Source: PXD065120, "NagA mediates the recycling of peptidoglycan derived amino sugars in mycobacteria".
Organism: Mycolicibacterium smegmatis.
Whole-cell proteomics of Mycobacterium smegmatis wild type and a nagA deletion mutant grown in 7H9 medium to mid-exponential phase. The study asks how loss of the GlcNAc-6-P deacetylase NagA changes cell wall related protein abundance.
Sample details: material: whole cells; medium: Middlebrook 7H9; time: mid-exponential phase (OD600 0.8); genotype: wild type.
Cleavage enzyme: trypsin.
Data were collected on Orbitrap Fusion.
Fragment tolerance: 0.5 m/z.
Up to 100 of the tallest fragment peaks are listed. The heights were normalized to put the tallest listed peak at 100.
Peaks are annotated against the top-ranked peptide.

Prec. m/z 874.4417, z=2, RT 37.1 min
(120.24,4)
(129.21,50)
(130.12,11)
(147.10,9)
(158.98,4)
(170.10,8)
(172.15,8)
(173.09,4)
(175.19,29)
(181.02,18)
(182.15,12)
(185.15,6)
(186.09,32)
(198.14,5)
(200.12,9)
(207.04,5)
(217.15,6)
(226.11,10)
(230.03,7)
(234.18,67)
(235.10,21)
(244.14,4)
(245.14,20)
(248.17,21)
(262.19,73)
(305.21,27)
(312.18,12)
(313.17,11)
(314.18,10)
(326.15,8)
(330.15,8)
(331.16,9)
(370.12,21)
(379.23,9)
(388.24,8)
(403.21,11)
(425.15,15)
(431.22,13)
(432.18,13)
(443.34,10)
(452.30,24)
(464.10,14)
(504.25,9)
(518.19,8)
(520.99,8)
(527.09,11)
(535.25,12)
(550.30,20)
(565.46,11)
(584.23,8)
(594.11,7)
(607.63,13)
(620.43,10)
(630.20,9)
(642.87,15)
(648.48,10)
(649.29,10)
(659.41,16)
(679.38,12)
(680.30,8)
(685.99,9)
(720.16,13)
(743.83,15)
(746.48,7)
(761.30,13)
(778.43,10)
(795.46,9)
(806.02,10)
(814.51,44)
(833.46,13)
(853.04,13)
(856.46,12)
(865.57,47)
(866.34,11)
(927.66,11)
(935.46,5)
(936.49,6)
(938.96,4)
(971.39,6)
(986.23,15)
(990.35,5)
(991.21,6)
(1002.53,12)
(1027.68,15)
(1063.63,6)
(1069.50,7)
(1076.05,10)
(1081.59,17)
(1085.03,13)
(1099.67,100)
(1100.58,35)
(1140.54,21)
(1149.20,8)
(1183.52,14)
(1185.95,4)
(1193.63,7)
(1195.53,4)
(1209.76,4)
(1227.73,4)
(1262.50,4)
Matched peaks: y1 +K = 147.10 | y2 +T = 248.17 | y3 +G = 305.21 | y4 +F = 452.30 | y5 +I = 565.46 | y6 +N = 679.38 | y7 +V = 778.43 | y9 +HS = 1002.53 | y10 +P = 1099.67 | y10 2+ = 550.30 | y11 +K = 1227.73 | y12 2+ +G = 642.87 | b2 +NF = 262.19 | b4 +SD = 464.10 | b6 +GK = 649.29 | b7 +P = 746.48 | b10 +HSV = 1069.50 | b11 +N = 1183.52 | y1-H2O = 129.21 | y10-H2O = 1081.59 | y11-H2O = 1209.76 | b2-H2O = 244.14 | b2-NH3 = 245.14 | b3-H2O = 331.16 | b5-NH3 = 504.25 | a2 = 234.18 | imm(F) = 120.24 | y10 isotope = 1100.58
Proposed peptide: NFSDGKPHSVNIFGTK
How sure: confident
Could also be: none
Modified residues: none
Elemental formula: C78H118N22O24
Monoisotopic mass: 1746.8689 Da
Mass error: -0.0 ppm
Share of listed intensity explained: 43%
Backbone bonds with an ion: 12 of 15
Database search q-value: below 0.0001
From protein: 3-ketosteroid-9-alpha-monooxygenase, oxygenase component (kshA, A0R4R3)